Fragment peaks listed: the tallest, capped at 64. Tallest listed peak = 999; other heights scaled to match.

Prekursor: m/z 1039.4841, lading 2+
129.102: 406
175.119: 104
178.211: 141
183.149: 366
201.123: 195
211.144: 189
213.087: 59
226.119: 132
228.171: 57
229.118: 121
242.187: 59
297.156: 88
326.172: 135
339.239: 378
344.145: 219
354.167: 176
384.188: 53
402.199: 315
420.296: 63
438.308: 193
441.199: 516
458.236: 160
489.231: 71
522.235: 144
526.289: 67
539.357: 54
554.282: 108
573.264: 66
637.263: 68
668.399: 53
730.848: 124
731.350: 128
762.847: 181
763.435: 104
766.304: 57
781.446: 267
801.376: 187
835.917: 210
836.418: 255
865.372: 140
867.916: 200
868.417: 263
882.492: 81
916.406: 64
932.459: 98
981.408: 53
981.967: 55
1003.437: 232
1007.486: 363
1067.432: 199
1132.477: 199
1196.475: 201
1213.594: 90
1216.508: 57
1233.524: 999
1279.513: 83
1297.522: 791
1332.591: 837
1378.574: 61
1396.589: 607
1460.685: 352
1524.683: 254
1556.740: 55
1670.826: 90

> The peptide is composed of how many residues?
18 residues.

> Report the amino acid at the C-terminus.
That is arginine (R).

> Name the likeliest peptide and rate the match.
DLDPIKVTESDVEDEM[+15.9949]AR, firm, 99%

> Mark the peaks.
y11-CH4SO	1233.52
y12-CH4SO	1332.59
y11	1297.52
y12	1396.59
b4	441.20
internal-PIK	339.24
p-CH4SO²⁺	1007.49
y13-CH4SO	1460.69
b7	781.45
y15²⁺ 13C	868.42
y15-CH4SO²⁺ 13C	836.42
y13	1524.68
y9-CH4SO	1003.44
b3	344.15
y15-CH4SO²⁺	835.92
y10	1196.48
y15²⁺	867.92
y9	1067.43
y10-CH4SO	1132.48
a2	201.12
internal-PIKV	438.31
y7-CH4SO	801.38
y13²⁺	762.85
y4-CH4SO	458.24
y4	522.24
y7	865.37
internal-LDP	326.17
y13-CH4SO²⁺ 13C	731.35
y13-CH4SO²⁺	730.85
b2	229.12
b5	554.28
b7-H2O	763.44
y1	175.12
b11	1213.59
y15-CH4SO	1670.83
y11-H2O	1279.51
b8	882.49
y5	637.26
a5	526.29
y5-CH4SO	573.26
y8-CH4SO	916.41
y12-H2O	1378.57
y6	766.30
b14	1556.74
y17²⁺	981.97
internal-PIKVT	539.36
internal-PIKVTE	668.40

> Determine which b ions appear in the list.
b2, b3, b4, b5, b7, b8, b11 and b14.

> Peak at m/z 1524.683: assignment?
The signal at m/z 1524.683 is annotated y13: the last 13 residues (KVTESDVEDEMAR), charge 1+.

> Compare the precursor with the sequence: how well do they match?
The m/z should be 1039.4833 in theory, so the error is +0.7 ppm.

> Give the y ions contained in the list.
y1, y4, y5, y6, y7, y9, y10, y11, y12, y13, y15 and y17.